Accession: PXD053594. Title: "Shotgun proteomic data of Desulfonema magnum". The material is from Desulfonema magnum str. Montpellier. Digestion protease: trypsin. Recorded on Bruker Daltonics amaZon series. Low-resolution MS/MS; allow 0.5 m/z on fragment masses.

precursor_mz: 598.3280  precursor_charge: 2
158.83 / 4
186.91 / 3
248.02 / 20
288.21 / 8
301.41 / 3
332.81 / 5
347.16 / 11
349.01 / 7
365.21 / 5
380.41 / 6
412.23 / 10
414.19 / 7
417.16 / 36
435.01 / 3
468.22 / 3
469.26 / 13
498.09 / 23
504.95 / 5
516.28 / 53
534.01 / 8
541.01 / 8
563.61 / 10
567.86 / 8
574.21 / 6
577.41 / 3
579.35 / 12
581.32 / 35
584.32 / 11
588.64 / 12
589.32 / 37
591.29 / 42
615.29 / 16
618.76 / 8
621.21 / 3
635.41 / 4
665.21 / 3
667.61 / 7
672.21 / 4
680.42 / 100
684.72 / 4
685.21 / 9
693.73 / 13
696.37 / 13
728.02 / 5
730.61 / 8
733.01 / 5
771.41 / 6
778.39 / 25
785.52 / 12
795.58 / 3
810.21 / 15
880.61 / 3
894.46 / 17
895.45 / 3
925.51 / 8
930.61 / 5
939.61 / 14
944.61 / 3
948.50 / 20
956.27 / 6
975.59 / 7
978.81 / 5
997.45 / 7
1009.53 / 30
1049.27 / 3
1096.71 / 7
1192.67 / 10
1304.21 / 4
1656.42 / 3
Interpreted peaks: 248.02 [y2], 347.16 [y3], 417.16 [b4], 498.09 [b5-H2O], 516.28 [b5], 581.32 [y5], 589.32 [p-H2O²⁺], 615.29 [b6], 680.42 [y6], 778.39 [b7], 894.46 [y8], 895.45 [y8 M+1], 948.50 [b9], 1009.53 [y9]
Likeliest peptide: VSDDVVYAVTK
How sure: almost certain, 99%
Formula: C53H86N12O19
Calculated mass: 1194.6132 Da
Error: +23.6 ppm
Explained intensity: 51%
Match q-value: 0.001
Protein: TRAP transporter, receptor protein (dnm_038020, A0A975GNH2)
Residues: 274-284
Species: Desulfonema magnum
Stretches of unproven order: V1-S2, T10-K11